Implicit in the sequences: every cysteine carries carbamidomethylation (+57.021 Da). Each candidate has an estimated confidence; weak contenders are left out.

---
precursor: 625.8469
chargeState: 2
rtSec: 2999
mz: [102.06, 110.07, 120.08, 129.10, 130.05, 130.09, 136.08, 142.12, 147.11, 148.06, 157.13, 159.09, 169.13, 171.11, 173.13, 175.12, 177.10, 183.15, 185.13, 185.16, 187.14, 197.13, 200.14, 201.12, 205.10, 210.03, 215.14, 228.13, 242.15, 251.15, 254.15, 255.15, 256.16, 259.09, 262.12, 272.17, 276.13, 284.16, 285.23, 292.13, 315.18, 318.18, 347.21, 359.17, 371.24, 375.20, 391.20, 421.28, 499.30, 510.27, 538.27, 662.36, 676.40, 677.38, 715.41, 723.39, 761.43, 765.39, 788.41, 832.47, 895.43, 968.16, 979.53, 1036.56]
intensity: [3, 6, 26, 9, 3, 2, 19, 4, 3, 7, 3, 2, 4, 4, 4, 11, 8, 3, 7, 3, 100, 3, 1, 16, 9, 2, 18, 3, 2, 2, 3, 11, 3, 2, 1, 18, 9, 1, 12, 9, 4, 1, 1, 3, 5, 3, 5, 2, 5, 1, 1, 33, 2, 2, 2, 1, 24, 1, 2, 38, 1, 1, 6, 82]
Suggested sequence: TIGFAVYQVPR
Conf.: near certain, 99%
Alternative assignments: n/a
Modifications: none
Formula: C59H91N15O15
Calculated mass: 1249.6819 Da
Precursor mass error: -2.1 ppm
Explained intensity: 78%
Bonds covered: 8 of 10
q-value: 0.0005
Protein match: Calpain-1 catalytic subunit (Capn1, O35350)
Protein positions: 440-450
Protein's organism: Mus musculus
Specificity: one end was not made by the enzyme
Peaks accounted for:
120.08,Imm-F
136.08,Imm-Y
171.11,int. IG
175.12,y1
177.10,int. GF-CO
187.14,a2
197.13,b2-H2O
200.14,int. QV-CO
205.10,int. GF
215.14,b2
228.13,int. QV
254.15,b3-H2O
255.15,y2-NH3
272.17,y2
276.13,int. GFA
292.13,int. YQ
318.18,int. IGF
371.24,y3
375.20,int. GFAV
391.20,int. VYQ
499.30,y4
510.27,y9-NH3^2
662.36,y5
761.43,y6
832.47,y7
979.53,b9
1036.56,y9

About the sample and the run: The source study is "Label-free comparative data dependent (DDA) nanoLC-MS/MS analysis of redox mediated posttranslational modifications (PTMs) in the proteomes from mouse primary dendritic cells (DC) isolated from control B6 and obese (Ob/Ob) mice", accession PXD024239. The sample comes from Mus musculus. Digestion of the proteins employed trypsin. MS instrument: Q Exactive HF.